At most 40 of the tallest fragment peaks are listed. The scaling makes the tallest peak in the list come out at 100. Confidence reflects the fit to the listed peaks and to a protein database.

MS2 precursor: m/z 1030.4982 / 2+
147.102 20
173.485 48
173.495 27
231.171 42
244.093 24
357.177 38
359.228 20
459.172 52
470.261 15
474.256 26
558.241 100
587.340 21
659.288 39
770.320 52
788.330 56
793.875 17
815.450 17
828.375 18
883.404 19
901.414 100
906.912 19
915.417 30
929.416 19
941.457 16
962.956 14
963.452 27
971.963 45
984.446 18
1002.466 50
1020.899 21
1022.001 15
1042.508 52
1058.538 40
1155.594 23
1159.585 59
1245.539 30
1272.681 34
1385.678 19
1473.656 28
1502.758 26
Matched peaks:
* 231.171 = y2 +LV
* 359.228 = y3 +Q
* 474.256 = y4 +D
* 587.340 = y5 +L
* 815.450 = y7 +DL
* 1058.538 = y9 +NE
* 1159.585 = y10 +T
* 1502.758 = y13 +TEL
* 459.172 = b4
* 558.241 = b5 +V
* 659.288 = b6 +T
* 788.330 = b7 +E
* 901.414 = b8 +L
* 1002.466 = b9 +T
* 1245.539 = b11 +NE
* 1473.656 = b13 +DL
* 770.320 = b7-H2O
* 883.404 = b8-H2O
* 984.446 = b9-H2O
* 244.093 = int NE
* 357.177 = int LDQ
* 470.261 = int LLDQ
Likeliest peptide: DDLDVTELTNEDLLDQLV, probability 99%
PTMs: none | Explained intensity: 65% | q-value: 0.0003 | Source protein: Lamina-associated polypeptide 2, isoform alpha (TMPO, P42166) | Cleavage: one end was not made by the enzyme | Order not shown by the fragments: D1-D4, N10-E11, D12-L13, L17-V18

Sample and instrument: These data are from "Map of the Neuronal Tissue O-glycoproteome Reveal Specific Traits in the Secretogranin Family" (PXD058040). Source species: Homo sapiens. The sample: strain: SH-SY5Y; material: conditioned culture medium (secretome); genotype: wild type; medium: serum-free RPMI. Proteins were cut into peptides with trypsin. Acquisition details: instrument Orbitrap Fusion, fragmentation HCD.